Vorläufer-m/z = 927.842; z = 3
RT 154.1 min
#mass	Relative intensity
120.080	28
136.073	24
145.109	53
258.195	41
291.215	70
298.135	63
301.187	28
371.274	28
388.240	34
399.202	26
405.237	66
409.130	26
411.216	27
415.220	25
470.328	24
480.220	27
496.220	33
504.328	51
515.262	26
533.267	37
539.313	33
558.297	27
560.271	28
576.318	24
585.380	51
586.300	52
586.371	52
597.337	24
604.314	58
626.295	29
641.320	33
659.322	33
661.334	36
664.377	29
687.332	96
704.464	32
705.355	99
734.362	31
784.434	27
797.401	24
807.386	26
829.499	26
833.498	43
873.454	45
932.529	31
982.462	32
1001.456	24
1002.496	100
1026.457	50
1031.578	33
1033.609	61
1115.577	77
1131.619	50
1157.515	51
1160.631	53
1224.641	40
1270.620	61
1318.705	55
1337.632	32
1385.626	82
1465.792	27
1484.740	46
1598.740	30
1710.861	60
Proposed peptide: [+144.1021]-GETTATPAELMAFNGITVESIVNK[+144.1021] - probable
Monoisotopic mass: 2780.4510 Da
Explained intensity: 35%
Bonds covered: 10 of 23
Protein match: Phosphoketolase (DN052_07850, A0A2W1K3I8)
Location: 709-732
Species: Acidithiobacillus ferrooxidans
Observed mass: 2780.504 Da
Residues the ladder does not order: G1-T4, P7-A8, M11-I16, T17-V18, E19-I21, V22-N23
Assignments: 291.215 y1; 504.328 y3; 833.498 y6; 1033.609 y8; 533.267 b4; 604.314 b5; 705.355 b6; 873.454 b8; 1002.496 b9; 1115.577 b10; 388.240 y2-NH3; 515.262 b4-H2O; 586.300 b5-H2O; 687.332 b6-H2O; 576.318 a5; 120.080 imm(F); 145.109 tag ion

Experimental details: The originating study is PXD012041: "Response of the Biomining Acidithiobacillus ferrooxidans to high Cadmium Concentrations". The sample under study is from Acidithiobacillus ferrooxidans ATCC 53993. Recorded for this sample: strain: ATCC 53993; material: cells; itraq mix: control (114), adapted to 100 mM CdSO4 (115), 60 min shock in 75 mM CdSO4 (116). The proteins had been digested by trypsin. MS instrument: TripleTOF 5600.